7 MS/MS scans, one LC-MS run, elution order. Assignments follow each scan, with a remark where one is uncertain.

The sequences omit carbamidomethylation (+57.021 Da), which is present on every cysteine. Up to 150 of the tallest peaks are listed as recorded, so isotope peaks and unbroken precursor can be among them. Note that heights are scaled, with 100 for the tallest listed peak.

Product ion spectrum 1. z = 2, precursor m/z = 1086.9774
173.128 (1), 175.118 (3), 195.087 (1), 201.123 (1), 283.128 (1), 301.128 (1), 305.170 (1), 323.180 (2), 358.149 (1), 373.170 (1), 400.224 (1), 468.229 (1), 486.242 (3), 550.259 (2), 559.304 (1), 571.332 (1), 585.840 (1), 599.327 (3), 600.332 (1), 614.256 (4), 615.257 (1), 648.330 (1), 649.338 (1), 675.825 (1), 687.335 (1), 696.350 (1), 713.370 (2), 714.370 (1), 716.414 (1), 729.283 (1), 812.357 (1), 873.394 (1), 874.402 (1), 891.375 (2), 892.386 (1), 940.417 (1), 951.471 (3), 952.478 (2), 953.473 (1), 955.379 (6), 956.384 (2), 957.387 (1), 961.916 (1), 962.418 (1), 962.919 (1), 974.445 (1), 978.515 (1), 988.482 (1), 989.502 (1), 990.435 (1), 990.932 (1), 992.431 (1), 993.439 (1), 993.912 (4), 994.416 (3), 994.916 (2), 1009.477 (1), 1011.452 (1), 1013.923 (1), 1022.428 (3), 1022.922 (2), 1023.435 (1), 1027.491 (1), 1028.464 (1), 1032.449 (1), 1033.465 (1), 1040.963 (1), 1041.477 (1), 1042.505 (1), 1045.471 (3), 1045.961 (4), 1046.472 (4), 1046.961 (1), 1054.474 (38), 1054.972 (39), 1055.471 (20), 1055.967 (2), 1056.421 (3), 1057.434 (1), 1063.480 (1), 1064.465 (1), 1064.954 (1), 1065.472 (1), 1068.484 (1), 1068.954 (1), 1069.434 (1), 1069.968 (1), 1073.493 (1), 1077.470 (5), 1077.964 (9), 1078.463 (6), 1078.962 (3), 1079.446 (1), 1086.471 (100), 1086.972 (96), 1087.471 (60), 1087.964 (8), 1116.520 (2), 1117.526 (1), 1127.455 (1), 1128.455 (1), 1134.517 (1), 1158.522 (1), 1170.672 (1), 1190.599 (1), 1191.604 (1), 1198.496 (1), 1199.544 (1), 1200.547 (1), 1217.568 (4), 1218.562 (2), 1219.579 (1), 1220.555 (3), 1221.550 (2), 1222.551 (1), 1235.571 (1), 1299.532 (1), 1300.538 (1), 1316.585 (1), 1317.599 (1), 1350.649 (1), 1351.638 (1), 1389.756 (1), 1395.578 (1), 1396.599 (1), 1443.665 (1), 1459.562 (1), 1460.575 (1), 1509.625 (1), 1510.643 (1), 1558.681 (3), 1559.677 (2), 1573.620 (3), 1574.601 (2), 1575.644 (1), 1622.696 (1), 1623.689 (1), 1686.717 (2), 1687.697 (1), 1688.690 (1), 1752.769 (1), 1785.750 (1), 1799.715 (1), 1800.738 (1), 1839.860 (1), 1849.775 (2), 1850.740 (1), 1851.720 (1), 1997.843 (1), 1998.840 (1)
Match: KGHYLNCTAATPEEMYER with an M+3 precursor - highly likely, 90%
Mods: only the fixed ones
Chemical formula: C92H140N26O31S2
Neutral mass: 2171.940 Da (M+3 peak)
Fragment ions: 175.118 (y1) | 323.180 (b3) | 486.242 (b4) | 599.327 (b5) | 713.370 (b6) | 873.394 (b7) | 974.445 (b8) | 1045.471 (b9) | 1116.520 (b10) | 1217.568 (b11) | 1443.665 (b13) | 305.170 (b3-H2O) | 468.229 (b4-H2O) | 696.350 (b6-NH3) | 1028.464 (b9-NH3) | 1199.544 (b11-H2O) | 1686.717 (b15-NH3) | 1849.775 (b16-NH3) | 571.332 (a5) | 358.149 (int GHY) | 600.332 (b5 isotope) | 714.370 (b6 isotope) | 874.402 (b7 isotope) | 1046.472 (b9 isotope) | 1117.526 (b10 isotope) | 1200.547 (b11-H2O isotope) | 1218.562 (b11 isotope)

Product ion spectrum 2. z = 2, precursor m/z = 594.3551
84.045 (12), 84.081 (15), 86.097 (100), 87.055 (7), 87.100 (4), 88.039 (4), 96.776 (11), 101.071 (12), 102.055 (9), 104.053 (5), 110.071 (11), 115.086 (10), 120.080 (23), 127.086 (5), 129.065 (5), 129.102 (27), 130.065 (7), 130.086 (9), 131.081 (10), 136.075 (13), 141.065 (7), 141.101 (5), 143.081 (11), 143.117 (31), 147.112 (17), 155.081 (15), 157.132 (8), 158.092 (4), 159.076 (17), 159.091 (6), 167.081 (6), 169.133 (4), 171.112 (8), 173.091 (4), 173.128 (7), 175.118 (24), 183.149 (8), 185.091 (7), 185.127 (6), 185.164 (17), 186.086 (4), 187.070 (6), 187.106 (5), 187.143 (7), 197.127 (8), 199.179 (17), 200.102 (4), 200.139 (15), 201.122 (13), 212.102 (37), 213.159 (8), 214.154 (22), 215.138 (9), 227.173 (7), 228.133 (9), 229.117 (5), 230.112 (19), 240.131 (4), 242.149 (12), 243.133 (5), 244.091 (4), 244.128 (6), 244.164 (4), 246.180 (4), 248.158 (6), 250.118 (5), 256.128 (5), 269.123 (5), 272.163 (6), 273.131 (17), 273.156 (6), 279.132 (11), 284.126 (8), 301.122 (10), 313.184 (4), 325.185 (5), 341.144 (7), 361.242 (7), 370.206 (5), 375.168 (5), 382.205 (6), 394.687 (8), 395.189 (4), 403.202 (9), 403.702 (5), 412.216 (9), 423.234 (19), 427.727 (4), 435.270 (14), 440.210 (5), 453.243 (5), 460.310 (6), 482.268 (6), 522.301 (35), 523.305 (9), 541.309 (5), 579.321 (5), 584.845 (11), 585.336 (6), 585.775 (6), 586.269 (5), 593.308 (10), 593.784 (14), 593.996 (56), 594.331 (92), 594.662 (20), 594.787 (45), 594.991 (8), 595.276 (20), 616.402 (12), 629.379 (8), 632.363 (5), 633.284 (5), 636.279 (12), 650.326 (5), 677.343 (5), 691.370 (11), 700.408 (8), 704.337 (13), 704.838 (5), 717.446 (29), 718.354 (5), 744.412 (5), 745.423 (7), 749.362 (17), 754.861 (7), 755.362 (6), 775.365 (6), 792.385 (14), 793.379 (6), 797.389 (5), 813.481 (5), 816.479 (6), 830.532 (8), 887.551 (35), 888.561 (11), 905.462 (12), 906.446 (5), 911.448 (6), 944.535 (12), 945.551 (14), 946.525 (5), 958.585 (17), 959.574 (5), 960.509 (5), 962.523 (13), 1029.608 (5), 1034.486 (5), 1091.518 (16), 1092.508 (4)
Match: ASAAGLTGVVLTK - almost certain, 99%
Mods: none
Chemical formula: C52H94N14O17
Mass error: +3.0 ppm
Neutral mass: 1186.696 Da
Fragment ions: 147.112 (y1) | 248.158 (y2) | 361.242 (y3) | 460.310 (y4) | 616.402 (y6) | 717.446 (y7) | 830.532 (y8) | 887.551 (y9) | 958.585 (y10) | 159.076 (b2) | 230.112 (b3) | 129.102 (y1-H2O) | 130.086 (y1-NH3) | 435.270 (y9-H2O++) | 141.065 (b2-H2O) | 212.102 (b3-H2O) | 453.243 (b6-H2O) | 131.081 (a2) | 200.102 (int AAG) | 242.149 (int AGL) | 313.184 (int AAGL) | 84.081 (immonium K-NH3) | 86.097 (immonium L/I) | 87.100 (immonium L/I isotope) | 888.561 (y9 isotope)

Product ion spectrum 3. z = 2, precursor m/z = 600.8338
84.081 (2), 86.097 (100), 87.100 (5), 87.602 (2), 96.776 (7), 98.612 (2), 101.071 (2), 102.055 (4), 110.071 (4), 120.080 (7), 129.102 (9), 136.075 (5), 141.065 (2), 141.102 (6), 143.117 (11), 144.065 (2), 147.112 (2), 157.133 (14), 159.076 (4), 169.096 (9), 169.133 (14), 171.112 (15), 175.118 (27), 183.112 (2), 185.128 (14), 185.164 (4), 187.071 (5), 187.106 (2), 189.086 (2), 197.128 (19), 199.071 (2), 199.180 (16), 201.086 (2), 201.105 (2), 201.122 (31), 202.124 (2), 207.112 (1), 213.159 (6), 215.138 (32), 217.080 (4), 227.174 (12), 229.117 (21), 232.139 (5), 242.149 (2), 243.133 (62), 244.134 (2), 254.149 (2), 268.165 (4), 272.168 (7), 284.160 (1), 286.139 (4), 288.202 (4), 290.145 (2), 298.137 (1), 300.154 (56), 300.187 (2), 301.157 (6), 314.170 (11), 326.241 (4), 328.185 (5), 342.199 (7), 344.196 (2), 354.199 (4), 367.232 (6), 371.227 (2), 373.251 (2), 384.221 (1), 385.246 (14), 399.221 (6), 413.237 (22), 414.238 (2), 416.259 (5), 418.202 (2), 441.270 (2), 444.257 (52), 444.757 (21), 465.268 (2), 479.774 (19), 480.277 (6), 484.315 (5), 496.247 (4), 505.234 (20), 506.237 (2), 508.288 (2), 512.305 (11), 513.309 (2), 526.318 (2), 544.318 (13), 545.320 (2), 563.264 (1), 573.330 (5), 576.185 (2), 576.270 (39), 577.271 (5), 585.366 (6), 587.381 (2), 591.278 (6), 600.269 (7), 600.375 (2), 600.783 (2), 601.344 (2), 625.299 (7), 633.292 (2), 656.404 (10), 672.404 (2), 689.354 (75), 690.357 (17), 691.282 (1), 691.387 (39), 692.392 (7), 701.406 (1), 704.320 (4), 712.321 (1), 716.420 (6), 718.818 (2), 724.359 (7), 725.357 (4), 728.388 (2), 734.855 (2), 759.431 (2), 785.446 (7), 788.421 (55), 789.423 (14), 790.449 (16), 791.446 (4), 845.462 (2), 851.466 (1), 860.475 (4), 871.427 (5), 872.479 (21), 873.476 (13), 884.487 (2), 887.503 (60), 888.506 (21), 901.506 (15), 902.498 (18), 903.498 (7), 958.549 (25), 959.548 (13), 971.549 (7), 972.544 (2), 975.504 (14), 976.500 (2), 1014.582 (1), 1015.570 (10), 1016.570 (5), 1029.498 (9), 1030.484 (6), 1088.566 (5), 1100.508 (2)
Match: none found
Neutral mass: 1199.653 Da

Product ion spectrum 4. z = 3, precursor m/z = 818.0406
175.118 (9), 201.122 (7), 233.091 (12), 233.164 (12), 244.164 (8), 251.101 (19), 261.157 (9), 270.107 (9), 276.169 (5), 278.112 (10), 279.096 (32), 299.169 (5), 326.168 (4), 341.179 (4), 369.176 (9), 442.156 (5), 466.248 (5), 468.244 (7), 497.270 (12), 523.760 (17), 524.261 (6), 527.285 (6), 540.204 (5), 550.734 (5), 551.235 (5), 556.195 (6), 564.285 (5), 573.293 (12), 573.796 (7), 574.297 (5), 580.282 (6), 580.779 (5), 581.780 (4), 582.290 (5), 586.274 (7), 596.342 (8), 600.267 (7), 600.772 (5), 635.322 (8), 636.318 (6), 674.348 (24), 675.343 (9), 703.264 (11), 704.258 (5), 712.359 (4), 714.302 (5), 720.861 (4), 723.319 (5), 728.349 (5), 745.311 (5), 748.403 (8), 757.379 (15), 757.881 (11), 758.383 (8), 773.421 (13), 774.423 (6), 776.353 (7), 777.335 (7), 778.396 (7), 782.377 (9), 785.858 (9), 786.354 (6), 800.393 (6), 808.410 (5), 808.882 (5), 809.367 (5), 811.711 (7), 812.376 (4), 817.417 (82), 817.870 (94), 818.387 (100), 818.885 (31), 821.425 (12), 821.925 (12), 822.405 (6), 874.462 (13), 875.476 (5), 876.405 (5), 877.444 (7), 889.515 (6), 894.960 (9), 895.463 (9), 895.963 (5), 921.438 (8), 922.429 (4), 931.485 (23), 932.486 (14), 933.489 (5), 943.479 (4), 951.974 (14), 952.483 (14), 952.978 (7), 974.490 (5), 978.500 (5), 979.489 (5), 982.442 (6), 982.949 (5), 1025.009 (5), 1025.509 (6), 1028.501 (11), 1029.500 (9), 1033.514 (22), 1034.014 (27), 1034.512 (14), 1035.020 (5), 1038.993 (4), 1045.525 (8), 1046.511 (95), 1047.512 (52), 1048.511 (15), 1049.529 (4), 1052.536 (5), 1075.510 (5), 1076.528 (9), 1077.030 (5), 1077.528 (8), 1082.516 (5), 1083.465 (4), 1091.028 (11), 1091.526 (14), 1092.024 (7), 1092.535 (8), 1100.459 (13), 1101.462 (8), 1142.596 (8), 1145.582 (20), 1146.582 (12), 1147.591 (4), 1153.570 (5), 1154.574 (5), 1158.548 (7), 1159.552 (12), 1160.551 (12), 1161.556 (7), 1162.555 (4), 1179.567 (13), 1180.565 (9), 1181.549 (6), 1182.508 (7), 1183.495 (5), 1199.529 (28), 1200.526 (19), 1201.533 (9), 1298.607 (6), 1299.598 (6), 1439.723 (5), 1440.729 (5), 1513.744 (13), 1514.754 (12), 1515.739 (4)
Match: LFNIEALEDACEDHGQAVTYR with an M+1 precursor - less likely, 30%; or LFN[+0.9840]IEALEDACEDHGQAVTYR - less likely, 25%
Neutral mass: 2451.100 Da (M+1 peak)
Fragment ions (first sequence): 175.118 (y1) | 931.485 (y8) | 466.248 (y8++) | 1046.511 (y9) | 523.760 (y9++) | 982.442 (y17++) | 1038.993 (y18++) | 261.157 (b2) | 1045.525 (b9) | 1158.548 (y10-NH3) | 1028.501 (b9-NH3) | 233.164 (a2) | 811.711 (precursor-H2O+++) | 524.261 (y9++ isotope) | 932.486 (y8 isotope) | 933.489 (y8 2nd isotope) | 982.949 (y17++ isotope) | 1029.500 (b9-NH3 isotope) | 1047.512 (y9 isotope) | 1048.511 (y9 2nd isotope) | 1159.552 (y10-NH3 isotope) | 1160.551 (y10-NH3 2nd isotope) | 1161.556 (y10-NH3 3rd isotope)

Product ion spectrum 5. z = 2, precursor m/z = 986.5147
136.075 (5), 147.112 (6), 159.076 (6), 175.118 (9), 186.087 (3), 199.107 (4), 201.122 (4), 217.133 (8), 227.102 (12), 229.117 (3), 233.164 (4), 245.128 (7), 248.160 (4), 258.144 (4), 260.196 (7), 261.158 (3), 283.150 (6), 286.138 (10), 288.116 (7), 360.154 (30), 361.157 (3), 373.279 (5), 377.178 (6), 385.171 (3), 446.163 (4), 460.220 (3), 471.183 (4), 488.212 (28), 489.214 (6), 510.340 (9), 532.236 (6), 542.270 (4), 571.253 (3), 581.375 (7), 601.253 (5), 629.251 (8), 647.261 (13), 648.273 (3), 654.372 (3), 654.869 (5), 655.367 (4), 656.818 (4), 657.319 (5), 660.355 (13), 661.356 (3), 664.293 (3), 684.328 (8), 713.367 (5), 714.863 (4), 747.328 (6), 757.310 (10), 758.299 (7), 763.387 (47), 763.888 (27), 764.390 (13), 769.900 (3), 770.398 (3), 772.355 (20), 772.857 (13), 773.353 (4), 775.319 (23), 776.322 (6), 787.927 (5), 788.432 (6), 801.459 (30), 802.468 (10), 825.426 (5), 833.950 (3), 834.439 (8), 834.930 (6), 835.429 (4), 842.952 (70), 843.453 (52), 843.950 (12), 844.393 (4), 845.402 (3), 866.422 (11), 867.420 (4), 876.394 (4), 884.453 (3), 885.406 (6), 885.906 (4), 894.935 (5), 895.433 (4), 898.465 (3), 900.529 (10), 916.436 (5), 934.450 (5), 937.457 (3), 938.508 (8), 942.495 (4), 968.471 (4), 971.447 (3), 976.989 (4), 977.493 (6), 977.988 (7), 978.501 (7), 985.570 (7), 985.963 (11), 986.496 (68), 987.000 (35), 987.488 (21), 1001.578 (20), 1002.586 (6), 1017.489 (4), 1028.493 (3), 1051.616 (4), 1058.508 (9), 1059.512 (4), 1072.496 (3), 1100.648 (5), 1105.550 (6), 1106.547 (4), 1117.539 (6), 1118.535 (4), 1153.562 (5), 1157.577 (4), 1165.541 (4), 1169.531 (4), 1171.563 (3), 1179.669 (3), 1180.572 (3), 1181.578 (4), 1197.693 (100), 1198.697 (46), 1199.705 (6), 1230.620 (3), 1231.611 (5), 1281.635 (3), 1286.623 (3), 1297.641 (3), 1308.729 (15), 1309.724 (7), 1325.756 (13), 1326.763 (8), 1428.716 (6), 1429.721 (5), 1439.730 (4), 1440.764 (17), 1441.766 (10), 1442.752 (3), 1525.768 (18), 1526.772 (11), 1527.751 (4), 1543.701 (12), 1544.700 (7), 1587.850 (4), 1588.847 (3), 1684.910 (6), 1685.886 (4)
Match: SGE[+14.0157]PFDQPVTVGYAHILK - more likely than not, 75%
Neutral mass: 1971.015 Da
Fragment ions: 147.112 (y1) | 260.196 (y2) | 373.279 (y3) | 510.340 (y4) | 581.375 (y5) | 801.459 (y7) | 900.529 (y8) | 1001.578 (y9) | 1100.648 (y10) | 1197.693 (y11) | 1325.756 (y12) | 1440.764 (y13) | 1587.850 (y14) | 1684.910 (y15) | 842.952 (y15++) | 288.116 (b3) | 385.171 (b4) | 532.236 (b5) | 647.261 (b6) | 775.319 (b7) | 971.447 (b9) | 1072.496 (b10) | 1171.563 (b11) | 1179.669 (y11-H2O) | 1308.729 (y12-NH3) | 654.372 (y12-H2O++) | 654.869 (y12-NH3++) | 833.950 (y15-H2O++) | 834.439 (y15-NH3++) | 629.251 (b6-H2O) | 757.310 (b7-H2O) | 758.299 (b7-NH3) | 1153.562 (b11-H2O) | 747.328 (a7) | 977.493 (precursor-H2O++) | 201.122 (int VT) | 217.133 (int PF-CO) | 245.128 (int PF) | 258.144 (int TVG) | 360.154 (int PFD) | 488.212 (int PFDQ) | 684.328 (int PFDQPV) | 136.075 (immonium Y) | 361.157 (int PFD isotope) | 489.214 (int PFDQ isotope) | 655.367 (y12-NH3++ isotope) | 776.322 (b7 isotope) | 802.468 (y7 isotope) | 843.453 (y15++ isotope) | 843.950 (y15++ 2nd isotope) | 977.988 (precursor-H2O++ isotope) | 1002.586 (y9 isotope) | 1198.697 (y11 isotope) | 1199.705 (y11 2nd isotope) | 1309.724 (y12-NH3 isotope) | 1326.763 (y12 isotope) | 1441.766 (y13 isotope) | 1588.847 (y14 isotope)

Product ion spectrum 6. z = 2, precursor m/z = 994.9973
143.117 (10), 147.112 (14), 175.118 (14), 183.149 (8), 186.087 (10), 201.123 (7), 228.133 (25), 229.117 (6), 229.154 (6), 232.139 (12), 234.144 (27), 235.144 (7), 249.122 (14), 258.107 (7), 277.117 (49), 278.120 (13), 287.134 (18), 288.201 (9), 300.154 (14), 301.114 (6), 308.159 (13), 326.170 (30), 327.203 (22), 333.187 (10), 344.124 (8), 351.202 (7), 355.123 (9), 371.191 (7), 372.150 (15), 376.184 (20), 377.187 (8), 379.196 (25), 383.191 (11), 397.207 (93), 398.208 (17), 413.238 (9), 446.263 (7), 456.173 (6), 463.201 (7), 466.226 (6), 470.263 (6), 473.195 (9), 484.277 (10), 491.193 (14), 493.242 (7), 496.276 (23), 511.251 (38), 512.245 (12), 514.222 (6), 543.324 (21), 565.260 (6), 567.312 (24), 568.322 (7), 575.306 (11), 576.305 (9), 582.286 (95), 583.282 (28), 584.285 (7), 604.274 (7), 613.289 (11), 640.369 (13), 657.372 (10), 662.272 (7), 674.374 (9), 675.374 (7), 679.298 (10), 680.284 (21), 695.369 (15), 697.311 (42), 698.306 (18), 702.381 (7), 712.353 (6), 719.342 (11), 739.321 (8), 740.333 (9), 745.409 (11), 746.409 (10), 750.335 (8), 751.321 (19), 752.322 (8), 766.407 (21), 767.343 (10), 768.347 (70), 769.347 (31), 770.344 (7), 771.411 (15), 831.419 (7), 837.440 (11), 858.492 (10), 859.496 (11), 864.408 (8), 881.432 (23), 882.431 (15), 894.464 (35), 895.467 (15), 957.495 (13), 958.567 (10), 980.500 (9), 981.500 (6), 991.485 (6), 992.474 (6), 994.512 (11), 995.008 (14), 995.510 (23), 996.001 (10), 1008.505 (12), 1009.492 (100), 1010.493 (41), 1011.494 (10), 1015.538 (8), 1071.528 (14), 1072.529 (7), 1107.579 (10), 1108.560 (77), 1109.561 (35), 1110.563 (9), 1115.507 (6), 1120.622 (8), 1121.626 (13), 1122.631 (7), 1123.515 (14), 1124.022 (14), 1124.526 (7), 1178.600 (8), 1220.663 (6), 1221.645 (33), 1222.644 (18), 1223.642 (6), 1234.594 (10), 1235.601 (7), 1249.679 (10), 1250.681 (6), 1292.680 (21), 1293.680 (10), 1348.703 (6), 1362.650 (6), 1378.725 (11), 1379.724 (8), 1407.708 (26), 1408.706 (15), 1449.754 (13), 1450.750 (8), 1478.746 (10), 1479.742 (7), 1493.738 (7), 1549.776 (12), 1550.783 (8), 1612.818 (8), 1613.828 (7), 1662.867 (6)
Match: FEVYAEQ[+0.9840]YVLAIDVEAK with an M+1 precursor - more likely than not, 80%
Neutral mass: 1987.980 Da (M+1 peak)
Fragment ions: 147.112 (y1) | 446.263 (y4) | 674.374 (y6) | 745.409 (y7) | 858.492 (y8) | 1120.622 (y10) | 1249.679 (y11) | 1378.725 (y12) | 1449.754 (y13) | 1612.818 (y14) | 277.117 (b2) | 376.184 (b3) | 739.321 (b6) | 201.123 (y2-NH3) | 249.122 (a2) | 278.120 (b2 isotope) | 377.187 (b3 isotope) | 675.374 (y6 isotope) | 746.409 (y7 isotope) | 859.496 (y8 isotope) | 1121.626 (y10 isotope) | 1122.631 (y10 2nd isotope) | 1250.681 (y11 isotope) | 1379.724 (y12 isotope) | 1450.750 (y13 isotope) | 1613.828 (y14 isotope)

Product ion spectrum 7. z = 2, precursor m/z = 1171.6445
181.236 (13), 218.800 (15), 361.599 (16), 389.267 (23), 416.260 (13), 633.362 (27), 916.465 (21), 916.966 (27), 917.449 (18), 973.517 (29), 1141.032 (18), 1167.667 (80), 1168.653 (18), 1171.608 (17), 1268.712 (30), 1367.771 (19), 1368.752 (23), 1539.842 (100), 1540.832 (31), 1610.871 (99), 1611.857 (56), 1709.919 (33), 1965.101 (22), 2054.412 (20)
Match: LVTYGVVAGDVTPIE[+14.0157]EIGVIGAR - less likely, 20%; or LVTYGVVAGDVTPIEE[+14.0157]IGVIGAR - less likely, 20%
Neutral mass: 2341.274 Da
Fragment ions (first sequence): 416.260 (y4) | 1167.667 (y11) | 1268.712 (y12) | 1367.771 (y13) | 1539.842 (y15) | 1610.871 (y16) | 1709.919 (y17) | 633.362 (b6)

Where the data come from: Enzyme used for proteolysis: trypsin. Spectra were acquired by HCD fragmentation; the instrument was Q Exactive.